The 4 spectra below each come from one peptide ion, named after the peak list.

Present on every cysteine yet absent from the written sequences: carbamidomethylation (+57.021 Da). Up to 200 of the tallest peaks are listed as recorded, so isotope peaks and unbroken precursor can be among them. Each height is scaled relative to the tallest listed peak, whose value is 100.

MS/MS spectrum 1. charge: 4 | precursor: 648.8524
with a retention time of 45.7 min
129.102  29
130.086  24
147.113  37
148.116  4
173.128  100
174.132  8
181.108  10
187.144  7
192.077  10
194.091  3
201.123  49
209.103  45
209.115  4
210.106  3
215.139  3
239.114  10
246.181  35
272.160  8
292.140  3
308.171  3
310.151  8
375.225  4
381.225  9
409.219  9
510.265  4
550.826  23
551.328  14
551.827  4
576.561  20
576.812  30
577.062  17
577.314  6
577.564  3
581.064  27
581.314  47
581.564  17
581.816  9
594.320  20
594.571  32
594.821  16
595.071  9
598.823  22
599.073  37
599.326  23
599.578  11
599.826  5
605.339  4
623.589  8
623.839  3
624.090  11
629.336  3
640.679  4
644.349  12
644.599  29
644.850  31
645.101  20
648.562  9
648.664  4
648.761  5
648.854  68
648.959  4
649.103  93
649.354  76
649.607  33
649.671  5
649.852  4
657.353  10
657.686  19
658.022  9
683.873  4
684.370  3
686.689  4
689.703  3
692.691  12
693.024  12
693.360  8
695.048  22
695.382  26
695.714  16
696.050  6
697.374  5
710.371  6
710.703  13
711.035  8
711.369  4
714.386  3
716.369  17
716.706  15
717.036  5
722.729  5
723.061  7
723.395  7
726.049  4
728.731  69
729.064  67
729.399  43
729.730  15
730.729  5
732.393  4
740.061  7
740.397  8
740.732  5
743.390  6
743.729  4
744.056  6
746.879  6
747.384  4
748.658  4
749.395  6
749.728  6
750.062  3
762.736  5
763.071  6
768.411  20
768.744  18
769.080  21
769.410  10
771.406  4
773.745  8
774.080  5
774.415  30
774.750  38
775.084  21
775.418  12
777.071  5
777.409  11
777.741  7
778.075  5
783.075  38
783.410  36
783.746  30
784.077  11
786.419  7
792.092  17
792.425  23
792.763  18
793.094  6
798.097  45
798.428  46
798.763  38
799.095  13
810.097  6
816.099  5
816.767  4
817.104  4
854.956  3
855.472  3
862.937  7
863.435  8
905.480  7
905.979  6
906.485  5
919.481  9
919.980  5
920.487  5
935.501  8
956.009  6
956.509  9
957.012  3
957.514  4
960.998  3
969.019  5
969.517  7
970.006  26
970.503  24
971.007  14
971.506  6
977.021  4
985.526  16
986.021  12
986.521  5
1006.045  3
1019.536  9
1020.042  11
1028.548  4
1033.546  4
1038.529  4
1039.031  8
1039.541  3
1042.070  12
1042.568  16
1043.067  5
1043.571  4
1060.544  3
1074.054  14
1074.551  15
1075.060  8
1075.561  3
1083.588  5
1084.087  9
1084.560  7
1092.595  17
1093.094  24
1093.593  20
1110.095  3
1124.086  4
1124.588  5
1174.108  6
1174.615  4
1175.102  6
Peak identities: 147.113 -> y1 +K, 246.181 -> y2 +V, 375.225 -> y3 +E, 550.826 -> y9++, 683.873 -> y11++ +HE, 985.526 -> y17++, 657.353 -> y17+++, 1042.070 -> y18++ +L, 695.048 -> y18+++, 1092.595 -> y19++ +T, 728.731 -> y19+++, 774.415 -> y20+++ +H, 581.064 -> y20++++, 798.097 -> y21+++ +A, 598.823 -> y21++++, 623.589 -> y22++++ +V, 201.123 -> b2 +TV, 272.160 -> b3 +A, 409.219 -> b4 +H, 510.265 -> b5 +T, 746.879 -> b14++, 697.374 -> b19+++, 740.061 -> b20+++ +Q, 1174.108 -> b21++ +E, 783.075 -> b21+++, 816.099 -> b22+++ +V, 129.102 -> y1-H2O, 130.086 -> y1-NH3, 977.021 -> y17-NH3++, 1033.546 -> y18-NH3++, 1083.588 -> y19-H2O++, 1084.087 -> y19-NH3++, 605.339 -> b6-H2O, 173.128 -> a2, 381.225 -> a4, 644.349 -> prec-H2O++++, 644.599 -> prec-NH3++++, 648.854 -> prec++++, 181.108 -> internal AH-CO, 187.144 -> internal TL-CO, 209.103 -> internal AH, 215.139 -> internal TL, 239.114 -> internal HT, 292.140 -> internal AHT-H2O, 308.171 -> internal VAH, 310.151 -> internal AHT, 148.116 -> y1 isotope, 174.132 -> a2 isotope, 210.106 -> internal AH isotope, 551.328 -> y9++ isotope, 551.827 -> y9++ 2nd isotope, 581.314 -> y20++++ isotope, 581.564 -> y20++++ 2nd isotope, 581.816 -> y20++++ 3rd isotope, 599.073 -> y21++++ isotope, 599.326 -> y21++++ 2nd isotope, 599.578 -> y21++++ 3rd isotope, 623.839 -> y22++++ isotope, 644.850 -> prec-NH3++++ isotope, 645.101 -> prec-NH3++++ 2nd isotope, 649.103 -> prec++++ isotope, 649.354 -> prec++++ 2nd isotope, 649.607 -> prec++++ 3rd isotope, 657.686 -> y17+++ isotope, 658.022 -> y17+++ 2nd isotope, 684.370 -> y11++ isotope, 695.382 -> y18+++ isotope, 695.714 -> y18+++ 2nd isotope, 696.050 -> y18+++ 3rd isotope, 729.064 -> y19+++ isotope, 729.399 -> y19+++ 2nd isotope, 729.730 -> y19+++ 3rd isotope, 740.397 -> b20+++ isotope, 740.732 -> b20+++ 2nd isotope, 747.384 -> b14++ isotope, 774.750 -> y20+++ isotope, 775.084 -> y20+++ 2nd isotope, 775.418 -> y20+++ 3rd isotope, 783.410 -> b21+++ isotope, 783.746 -> b21+++ 2nd isotope, 784.077 -> b21+++ 3rd isotope, 798.428 -> y21+++ isotope, 798.763 -> y21+++ 2nd isotope, 799.095 -> y21+++ 3rd isotope, 986.021 -> y17++ isotope, 986.521 -> y17++ 2nd isotope, 1042.568 -> y18++ isotope, 1043.067 -> y18++ 2nd isotope, 1043.571 -> y18++ 3rd isotope, 1093.094 -> y19++ isotope, 1093.593 -> y19++ 2nd isotope, 1174.615 -> b21++ isotope
Proposed sequence: TVAHTLTSSATRHEQRVLTQEVK, very strong

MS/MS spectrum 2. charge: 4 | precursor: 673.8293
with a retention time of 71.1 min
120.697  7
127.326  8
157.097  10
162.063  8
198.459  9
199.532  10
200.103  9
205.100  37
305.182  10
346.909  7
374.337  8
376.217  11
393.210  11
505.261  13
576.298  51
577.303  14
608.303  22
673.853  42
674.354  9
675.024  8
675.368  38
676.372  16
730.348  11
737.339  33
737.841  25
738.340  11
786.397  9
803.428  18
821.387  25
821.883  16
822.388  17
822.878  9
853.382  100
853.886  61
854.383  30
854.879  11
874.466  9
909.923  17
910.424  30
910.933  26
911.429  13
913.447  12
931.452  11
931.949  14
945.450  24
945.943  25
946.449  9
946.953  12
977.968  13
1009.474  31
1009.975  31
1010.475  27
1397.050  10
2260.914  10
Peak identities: 305.182 -> y3 +ASK, 376.217 -> y4 +A, 505.261 -> y5 +E, 576.298 -> y6 +A, 803.428 -> y8 +QV, 874.466 -> y9 +A, 608.303 -> b12++, 730.348 -> b14++ +PM[Oxidation], 853.382 -> b16++ +MD, 909.923 -> b17++ +L, 945.450 -> b18++ +A, 1009.474 -> b19++ +Q, 786.397 -> y8-NH3, 393.210 -> y8-H2O++, 205.100 -> a2, 200.103 -> internal AQ, 577.303 -> y6 isotope, 853.886 -> b16++ isotope, 854.383 -> b16++ 2nd isotope, 854.879 -> b16++ 3rd isotope, 910.424 -> b17++ isotope, 910.933 -> b17++ 2nd isotope, 911.429 -> b17++ 3rd isotope, 1009.975 -> b19++ isotope, 1010.475 -> b19++ 2nd isotope
Proposed sequence: TMGGGGRSRQVQPM[Oxidation]MDLAQVAEAASK, strong

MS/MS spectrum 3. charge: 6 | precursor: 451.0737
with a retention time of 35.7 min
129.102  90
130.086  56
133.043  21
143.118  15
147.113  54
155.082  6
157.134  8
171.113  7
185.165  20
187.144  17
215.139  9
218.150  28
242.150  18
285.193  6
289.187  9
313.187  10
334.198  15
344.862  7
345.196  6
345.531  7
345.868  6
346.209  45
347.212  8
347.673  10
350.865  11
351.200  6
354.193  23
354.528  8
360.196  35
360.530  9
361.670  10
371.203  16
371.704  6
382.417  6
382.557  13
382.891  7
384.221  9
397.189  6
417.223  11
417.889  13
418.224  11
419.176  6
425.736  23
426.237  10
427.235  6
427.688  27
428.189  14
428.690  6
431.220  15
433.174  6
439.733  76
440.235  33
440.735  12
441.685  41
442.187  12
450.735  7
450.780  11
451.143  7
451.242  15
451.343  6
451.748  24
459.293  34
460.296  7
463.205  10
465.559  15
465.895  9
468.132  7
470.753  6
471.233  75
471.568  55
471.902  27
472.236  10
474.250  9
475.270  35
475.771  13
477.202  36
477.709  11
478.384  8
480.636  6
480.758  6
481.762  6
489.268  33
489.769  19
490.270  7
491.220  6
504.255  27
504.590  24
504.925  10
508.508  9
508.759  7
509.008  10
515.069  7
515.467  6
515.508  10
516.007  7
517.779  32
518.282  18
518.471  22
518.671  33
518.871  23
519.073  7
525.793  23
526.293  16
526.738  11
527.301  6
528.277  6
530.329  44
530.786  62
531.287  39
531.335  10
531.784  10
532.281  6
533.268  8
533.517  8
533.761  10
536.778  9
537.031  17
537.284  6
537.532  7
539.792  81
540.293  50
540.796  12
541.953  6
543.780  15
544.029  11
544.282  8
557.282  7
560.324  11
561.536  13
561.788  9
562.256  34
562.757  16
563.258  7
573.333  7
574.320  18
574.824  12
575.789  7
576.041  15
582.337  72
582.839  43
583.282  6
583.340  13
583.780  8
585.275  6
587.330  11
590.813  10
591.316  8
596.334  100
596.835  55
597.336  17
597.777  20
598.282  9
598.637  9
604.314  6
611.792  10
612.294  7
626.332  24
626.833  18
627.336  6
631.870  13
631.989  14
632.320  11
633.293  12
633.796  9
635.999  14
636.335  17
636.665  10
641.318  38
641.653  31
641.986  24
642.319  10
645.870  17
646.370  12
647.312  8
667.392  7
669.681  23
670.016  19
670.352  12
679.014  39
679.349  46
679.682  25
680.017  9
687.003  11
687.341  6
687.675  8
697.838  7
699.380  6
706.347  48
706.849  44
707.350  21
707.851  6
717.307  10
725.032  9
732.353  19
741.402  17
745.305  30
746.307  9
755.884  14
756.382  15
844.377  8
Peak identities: 147.113 -> y1 +K, 218.150 -> y2 +A, 289.187 -> y3 +A, 346.209 -> y4 +G, 459.293 -> y5 +L, 530.329 -> y6 +A, 667.392 -> y7 +H, 334.198 -> y7++, 590.813 -> y12++, 626.332 -> y13++ +A, 417.889 -> y13+++, 706.347 -> y14++ +C, 471.233 -> y14+++, 755.884 -> y15++ +V, 504.255 -> y15+++, 541.953 -> y16+++ +L, 528.277 -> b4, 741.402 -> b6 +GR, 371.203 -> b6++, 439.733 -> b7++ +H, 489.268 -> b8++ +V, 539.792 -> b9++ +T, 360.196 -> b9+++, 596.334 -> b10++ +L, 645.870 -> b11++ +V, 635.999 -> b17+++, 679.014 -> b18+++ +E, 129.102 -> y1-H2O, 130.086 -> y1-NH3, 697.838 -> y14-NH3++, 431.220 -> b7-NH3++, 480.758 -> b8-NH3++, 530.786 -> b9-H2O++, 587.330 -> b10-H2O++, 215.139 -> a2, 143.118 -> internal LG-CO, 171.113 -> internal LG, 242.150 -> internal ALG, 313.187 -> internal ALGA, 133.043 -> C(cam) immonium, 347.212 -> y4 isotope, 360.530 -> b9+++ isotope, 371.704 -> b6++ isotope, 418.224 -> y13+++ isotope, 440.235 -> b7++ isotope, 440.735 -> b7++ 2nd isotope, 460.296 -> y5 isotope, 471.568 -> y14+++ isotope, 471.902 -> y14+++ 2nd isotope, 472.236 -> y14+++ 3rd isotope, 489.769 -> b8++ isotope, 490.270 -> b8++ 2nd isotope, 504.590 -> y15+++ isotope, 504.925 -> y15+++ 2nd isotope, 531.287 -> b9-H2O++ isotope, 531.335 -> y6 isotope, 531.784 -> b9-H2O++ 2nd isotope, 532.281 -> b9-H2O++ 3rd isotope, 540.293 -> b9++ isotope, 540.796 -> b9++ 2nd isotope, 591.316 -> y12++ isotope, 596.835 -> b10++ isotope, 597.336 -> b10++ 2nd isotope, 626.833 -> y13++ isotope, 627.336 -> y13++ 2nd isotope, 636.335 -> b17+++ isotope, 636.665 -> b17+++ 2nd isotope, 646.370 -> b11++ isotope, 679.349 -> b18+++ isotope, 679.682 -> b18+++ 2nd isotope, 680.017 -> b18+++ 3rd isotope, 706.849 -> y14++ isotope, 707.350 -> y14++ 2nd isotope, 707.851 -> y14++ 3rd isotope, 756.382 -> y15++ isotope
Proposed sequence: IEREGRHVTLVCAGRGNEHALGAAK, very strong

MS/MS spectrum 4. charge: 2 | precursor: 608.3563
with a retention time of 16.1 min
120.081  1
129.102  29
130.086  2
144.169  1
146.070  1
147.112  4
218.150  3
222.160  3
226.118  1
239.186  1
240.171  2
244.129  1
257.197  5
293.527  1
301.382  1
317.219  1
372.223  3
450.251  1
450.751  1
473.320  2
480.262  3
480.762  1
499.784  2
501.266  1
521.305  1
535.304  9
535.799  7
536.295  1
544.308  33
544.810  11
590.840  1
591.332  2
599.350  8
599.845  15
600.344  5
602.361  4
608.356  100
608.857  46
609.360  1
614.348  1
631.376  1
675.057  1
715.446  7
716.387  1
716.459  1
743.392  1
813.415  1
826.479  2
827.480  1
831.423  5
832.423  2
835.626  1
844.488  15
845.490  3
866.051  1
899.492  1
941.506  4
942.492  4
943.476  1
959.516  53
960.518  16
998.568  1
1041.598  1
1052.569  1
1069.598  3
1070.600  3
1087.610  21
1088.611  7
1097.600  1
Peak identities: 147.112 -> y1 +K, 218.150 -> y2 +A, 317.219 -> y3 +V, 473.320 -> y4 +R, 602.361 -> y5 +E, 715.446 -> y6 +L, 844.488 -> y7 +E, 959.516 -> y8 +D, 480.262 -> y8++, 1087.610 -> y9 +K, 544.308 -> y9++, 257.197 -> b2 +KK, 372.223 -> b3 +D, 501.266 -> b4 +E, 614.348 -> b5 +L, 743.392 -> b6 +E, 899.492 -> b7 +R, 450.251 -> b7++, 998.568 -> b8 +V, 499.784 -> b8++, 1069.598 -> b9 +A, 535.304 -> b9++, 129.102 -> y1-H2O, 130.086 -> y1-NH3, 826.479 -> y7-H2O, 941.506 -> y8-H2O, 942.492 -> y8-NH3, 535.799 -> y9-NH3++, 239.186 -> b2-H2O, 240.171 -> b2-NH3, 1052.569 -> b9-NH3, 1041.598 -> a9, 599.350 -> prec-H2O++, 599.845 -> prec-NH3++, 608.356 -> prec++, 244.129 -> internal KD, 450.751 -> b7++ isotope, 480.762 -> y8++ isotope, 544.810 -> y9++ isotope, 600.344 -> prec-NH3++ isotope, 608.857 -> prec++ isotope, 609.360 -> prec++ 2nd isotope, 827.480 -> y7-H2O isotope, 845.490 -> y7 isotope, 960.518 -> y8 isotope, 1070.600 -> b9 isotope, 1088.611 -> y9 isotope
Proposed sequence: KKDELERVAK, very strong

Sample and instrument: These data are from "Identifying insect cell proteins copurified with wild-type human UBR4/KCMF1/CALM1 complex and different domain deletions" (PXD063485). The sample is from Trichoplusia ni. Protease: trypsin. Mass spectrometer: Orbitrap Exploris 480. Fragmentation method: HCD.